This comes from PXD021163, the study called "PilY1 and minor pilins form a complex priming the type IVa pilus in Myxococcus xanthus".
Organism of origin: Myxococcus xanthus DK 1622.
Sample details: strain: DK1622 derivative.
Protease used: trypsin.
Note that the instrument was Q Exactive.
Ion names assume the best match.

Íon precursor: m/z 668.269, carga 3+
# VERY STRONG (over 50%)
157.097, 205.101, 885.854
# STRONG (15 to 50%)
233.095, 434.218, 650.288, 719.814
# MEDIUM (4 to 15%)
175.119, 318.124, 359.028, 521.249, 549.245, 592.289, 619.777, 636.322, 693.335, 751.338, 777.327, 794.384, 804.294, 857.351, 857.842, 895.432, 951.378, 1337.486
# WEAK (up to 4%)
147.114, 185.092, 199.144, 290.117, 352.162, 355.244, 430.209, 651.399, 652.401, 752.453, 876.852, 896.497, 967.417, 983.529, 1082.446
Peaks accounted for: 175.119 -> y(1)+ +R, 434.218 -> y(3)+ +VC[+57.0215], 549.245 -> y(4)+ +D, 650.288 -> y(5)+ +T, 751.338 -> y(6)+ +T, 967.417 -> y(8)+ +SE, 1082.446 -> y(9)+ +D, 619.777 -> y(10)++ +R, 719.814 -> y(12)++ +AE, 777.327 -> y(13)++ +D, 857.351 -> y(14)++ +C[+57.0215], 885.854 -> y(15)++ +G, 951.378 -> y(16)++ +M, 233.095 -> b(2)+ +TM, 290.117 -> b(3)+ +G, 318.124 -> y(2)-NH3+, 876.852 -> y(15)-H2O++, 205.101 -> a(2)+
Best match: TMGC[+57.0215]DAERDSETTDVC[+57.0215]R
ID confidence: 0.99
Lower-ranked matches: none found
Modifications: carbamidomethylation on C4 and carbamidomethylation on C16; Theoretical neutral mass: 2001.7826 Da; Matched intensity: 64%; Cleavages seen: 13 of 16; Neutral mass: 2001.785 Da